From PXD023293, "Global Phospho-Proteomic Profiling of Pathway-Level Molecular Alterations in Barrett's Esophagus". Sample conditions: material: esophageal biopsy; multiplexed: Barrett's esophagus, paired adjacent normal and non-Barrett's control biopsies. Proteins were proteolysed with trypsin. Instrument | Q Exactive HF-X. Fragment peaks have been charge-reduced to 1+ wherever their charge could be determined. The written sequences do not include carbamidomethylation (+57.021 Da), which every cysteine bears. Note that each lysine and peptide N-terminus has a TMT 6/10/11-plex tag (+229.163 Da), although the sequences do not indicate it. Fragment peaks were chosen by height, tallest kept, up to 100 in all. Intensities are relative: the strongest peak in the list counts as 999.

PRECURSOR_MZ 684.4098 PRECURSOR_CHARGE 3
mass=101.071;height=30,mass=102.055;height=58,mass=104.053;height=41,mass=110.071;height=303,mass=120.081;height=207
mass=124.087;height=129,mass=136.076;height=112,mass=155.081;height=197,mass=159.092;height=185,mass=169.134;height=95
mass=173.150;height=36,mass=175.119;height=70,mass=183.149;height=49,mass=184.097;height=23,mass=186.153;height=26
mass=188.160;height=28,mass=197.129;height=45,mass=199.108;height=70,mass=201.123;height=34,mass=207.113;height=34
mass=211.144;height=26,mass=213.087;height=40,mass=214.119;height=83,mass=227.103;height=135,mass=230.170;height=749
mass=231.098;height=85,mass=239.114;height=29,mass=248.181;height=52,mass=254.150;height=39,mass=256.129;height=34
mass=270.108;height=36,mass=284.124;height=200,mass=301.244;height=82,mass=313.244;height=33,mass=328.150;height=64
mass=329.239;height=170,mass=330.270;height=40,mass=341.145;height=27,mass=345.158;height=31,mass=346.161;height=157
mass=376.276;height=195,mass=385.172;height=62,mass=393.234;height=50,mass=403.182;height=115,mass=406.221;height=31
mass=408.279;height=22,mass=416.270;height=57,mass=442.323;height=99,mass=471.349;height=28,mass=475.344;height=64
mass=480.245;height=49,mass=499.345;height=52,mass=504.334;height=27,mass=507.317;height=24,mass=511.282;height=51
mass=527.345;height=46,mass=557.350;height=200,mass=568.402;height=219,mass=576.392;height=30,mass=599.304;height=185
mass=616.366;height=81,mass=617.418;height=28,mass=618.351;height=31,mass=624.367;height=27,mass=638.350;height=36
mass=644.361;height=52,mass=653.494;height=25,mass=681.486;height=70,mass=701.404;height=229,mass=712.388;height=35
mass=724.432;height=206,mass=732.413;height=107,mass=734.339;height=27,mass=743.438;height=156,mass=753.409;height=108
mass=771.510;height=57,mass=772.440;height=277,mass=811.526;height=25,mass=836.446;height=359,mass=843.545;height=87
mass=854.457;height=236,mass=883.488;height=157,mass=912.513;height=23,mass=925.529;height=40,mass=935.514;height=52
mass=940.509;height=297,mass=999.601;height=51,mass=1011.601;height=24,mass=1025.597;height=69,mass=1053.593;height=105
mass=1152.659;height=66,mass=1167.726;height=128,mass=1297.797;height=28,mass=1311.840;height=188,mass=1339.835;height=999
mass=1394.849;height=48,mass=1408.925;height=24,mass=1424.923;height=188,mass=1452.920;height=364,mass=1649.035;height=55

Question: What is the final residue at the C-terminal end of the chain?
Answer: Residue: threonine (T).

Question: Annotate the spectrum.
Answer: 346.16 y3, 403.18 y4, 599.30 y6, 712.39 y7, 329.24 b1, 442.32 b2, 557.35 b3, 701.40 b5, 772.44 b6, 1339.84 b9, 1452.92 b10, 1649.04 b12, 102.06 y1-18, 231.10 y2-18, 328.15 y3-18, 385.17 y4-18, 301.24 a1, 1311.84 a9, 1424.92 a10, 254.15 int(PVG), 284.12 int(GPE), 480.25 int(PVGPE), 568.40 int(PIK), 681.49 int(PIKI), 230.17 whole tag

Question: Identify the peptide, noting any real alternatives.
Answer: VLDSGAPIKIPVGPET (0.99)

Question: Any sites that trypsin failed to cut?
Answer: Yes; the enzyme missed 1, after K9.